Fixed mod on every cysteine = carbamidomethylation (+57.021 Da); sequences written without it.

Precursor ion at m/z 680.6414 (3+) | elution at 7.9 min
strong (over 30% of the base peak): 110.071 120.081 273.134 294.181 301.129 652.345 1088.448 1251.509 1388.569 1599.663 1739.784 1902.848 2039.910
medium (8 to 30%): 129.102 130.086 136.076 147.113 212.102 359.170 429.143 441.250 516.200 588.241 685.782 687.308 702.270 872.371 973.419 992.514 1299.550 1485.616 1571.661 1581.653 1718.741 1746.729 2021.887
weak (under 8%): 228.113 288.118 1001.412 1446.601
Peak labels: [(110.07, "immonium H"), (120.08, "immonium F"), (129.10, "y1-H2O"), (130.09, "y1-NH3"), (136.08, "immonium Y"), (147.11, "y1"), (212.10, "internal PN"), (273.13, "a2"), (288.12, "internal SEA"), (294.18, "y2"), (301.13, "b2"), (359.17, "internal PNF"), (441.25, "y3"), (516.20, "internal DRED"), (588.24, "b5"), (652.35, "y5"), (685.78, "b12-H2O^2"), (687.31, "b6"), (1388.57, "b12"), (1485.62, "b13"), (1571.66, "a14"), (1581.65, "b14-H2O"), (1599.66, "b14"), (1718.74, "a15"), (1739.78, "y15"), (1746.73, "b15"), (1902.85, "y16"), (2039.91, "precursor")]
Putative peptide: HYSEAVADREDDPNFFK
ID confidence: 0.99
Elemental formula: C90H126N24O31; Calculated monoisotopic mass: 2038.9021 Da; Mass error: +0.1 ppm; Intensity explained: 81%; Order not fixed by the main ion series: S3-A5, A7-D12

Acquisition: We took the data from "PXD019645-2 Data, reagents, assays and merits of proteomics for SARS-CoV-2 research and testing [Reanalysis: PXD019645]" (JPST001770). Cell line proteomes, deep-scale with peptide fractionation; LC-MS/MS on an Orbitrap Fusion Lumos; reanalysed with MaxQuant. Enzyme: trypsin. MS/MS acquired on Orbitrap Fusion Lumos.